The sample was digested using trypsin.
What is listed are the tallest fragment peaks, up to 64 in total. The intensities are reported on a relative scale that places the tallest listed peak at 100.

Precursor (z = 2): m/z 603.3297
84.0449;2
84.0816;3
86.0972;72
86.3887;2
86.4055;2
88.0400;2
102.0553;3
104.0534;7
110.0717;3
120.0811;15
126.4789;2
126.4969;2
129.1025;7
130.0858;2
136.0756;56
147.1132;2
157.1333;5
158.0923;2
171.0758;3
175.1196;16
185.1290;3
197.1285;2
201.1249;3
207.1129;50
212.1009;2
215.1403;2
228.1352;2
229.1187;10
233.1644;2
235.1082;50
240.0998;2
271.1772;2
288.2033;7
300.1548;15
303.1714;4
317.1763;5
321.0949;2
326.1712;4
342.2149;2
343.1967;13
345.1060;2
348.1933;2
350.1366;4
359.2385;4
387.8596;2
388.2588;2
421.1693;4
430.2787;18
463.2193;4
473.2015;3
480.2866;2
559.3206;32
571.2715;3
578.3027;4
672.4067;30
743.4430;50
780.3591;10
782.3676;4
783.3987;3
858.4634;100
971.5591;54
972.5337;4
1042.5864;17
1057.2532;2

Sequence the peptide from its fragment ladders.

The neutral mass is 1204.645 Da for the 2+ precursor at m/z 603.3297.

For the y series, read from the C-terminus and start from water plus a proton (19.018):
y1 175.1196: +156.1018 = R
y2 288.2033: +113.0837 = L/I
y3 359.2385: +71.0352 = A
y4 430.2787: +71.0402 = A
y5 559.3206: +129.0419 = E
y6 672.4067: +113.0861 = L/I
y7 743.4430: +71.0363 = A
y8 858.4634: +115.0204 = D
y9 971.5591: +113.0957 = L/I
y10 1042.5864: +71.0273 = A
Interval from the last y ion to the full peptide (MH+): 163.07 = Y

b ions read from the N-terminal end; the starting point is a proton (1.007):
b2 235.1082: +234.1009 = perhaps A + Y, or F + S, or H + P (order unknown)
b3 348.1933: +113.0851 = L/I
b4 463.2193: +115.0260 = D

Peptide: YAIDALEAALR | calculated mass: 1204.645 Da. Telling L from I takes more than these masses.

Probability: 99%
Identified fragments: 84.0449 [Imm-E-H2O], 86.0972 [Imm-L/I], 88.0400 [Imm-D], 102.0553 [Imm-E], 136.0756 [Imm-Y], 157.1333 [int(AI-CO)], 158.0923 [y1-NH3], 175.1196 [y1], 185.1290 [int(AI)], 201.1249 [int(ID-CO)], 207.1129 [a2], 229.1187 [int(ID)], 235.1082 [b2], 271.1772 [y2-NH3], 288.2033 [y2], 300.1548 [int(AID)], 342.2149 [y3-NH3], 348.1933 [b3], 359.2385 [y3], 430.2787 [y4], 463.2193 [b4], 559.3206 [y5], 672.4067 [y6], 743.4430 [y7], 858.4634 [y8], 971.5591 [y9], 1042.5864 [y10]